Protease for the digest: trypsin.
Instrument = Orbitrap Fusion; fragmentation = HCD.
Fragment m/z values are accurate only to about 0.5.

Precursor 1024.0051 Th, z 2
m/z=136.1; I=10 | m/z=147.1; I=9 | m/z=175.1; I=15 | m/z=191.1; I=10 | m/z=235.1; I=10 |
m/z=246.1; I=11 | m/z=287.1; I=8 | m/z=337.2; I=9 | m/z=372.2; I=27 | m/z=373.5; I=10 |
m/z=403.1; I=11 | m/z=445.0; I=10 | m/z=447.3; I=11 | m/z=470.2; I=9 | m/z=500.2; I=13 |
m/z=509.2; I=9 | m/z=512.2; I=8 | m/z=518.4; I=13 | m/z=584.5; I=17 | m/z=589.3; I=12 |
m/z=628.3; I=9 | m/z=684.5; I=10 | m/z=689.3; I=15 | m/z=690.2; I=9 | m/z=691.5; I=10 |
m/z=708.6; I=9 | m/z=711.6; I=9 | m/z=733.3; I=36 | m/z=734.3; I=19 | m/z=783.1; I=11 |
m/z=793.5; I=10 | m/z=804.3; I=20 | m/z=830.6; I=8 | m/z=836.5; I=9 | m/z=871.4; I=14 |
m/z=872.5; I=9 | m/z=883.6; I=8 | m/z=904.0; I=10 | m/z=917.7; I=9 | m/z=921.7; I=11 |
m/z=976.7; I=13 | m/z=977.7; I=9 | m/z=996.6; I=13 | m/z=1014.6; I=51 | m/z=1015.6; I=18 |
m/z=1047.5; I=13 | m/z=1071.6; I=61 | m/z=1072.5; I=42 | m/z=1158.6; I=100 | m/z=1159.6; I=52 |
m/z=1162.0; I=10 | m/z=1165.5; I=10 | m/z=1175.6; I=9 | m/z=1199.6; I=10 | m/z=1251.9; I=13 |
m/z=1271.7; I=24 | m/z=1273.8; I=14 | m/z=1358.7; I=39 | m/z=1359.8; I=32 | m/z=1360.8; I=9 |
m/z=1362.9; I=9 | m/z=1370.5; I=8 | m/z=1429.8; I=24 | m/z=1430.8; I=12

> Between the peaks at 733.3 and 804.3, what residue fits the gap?
The difference is 71.0, which corresponds to alanine (A), residue mass 71.0.

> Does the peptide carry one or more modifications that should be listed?
No reportable modification.

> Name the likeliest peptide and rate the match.
SSIDSQASLSGPLAGSAAGSGAR, 0.99

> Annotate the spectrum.
147.1 → a2
175.1 → b2 or y1
246.1 → y2
372.2 → y4-H2O
403.1 → b4
447.3 → y5
518.4 → y6
589.3 → y7
689.3 → b7
690.2 → b7 M+1
733.3 → y9
734.3 → y9 M+1
804.3 → y10
871.4 → b9-H2O
996.6 → y12-H2O
1014.6 → y12
1015.6 → y12 M+1
1071.6 → y13
1072.5 → y13 M+1
1158.6 → y14
1159.6 → y14 M+1
1271.7 → y15
1358.7 → y16
1359.8 → y16 M+1
1429.8 → y17
1430.8 → y17 M+1

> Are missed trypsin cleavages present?
No site was missed.

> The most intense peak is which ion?
Ion y14 is the peak at m/z 1158.6: the last 14 residues (SGPLAGSAAGSGAR), charge 1+.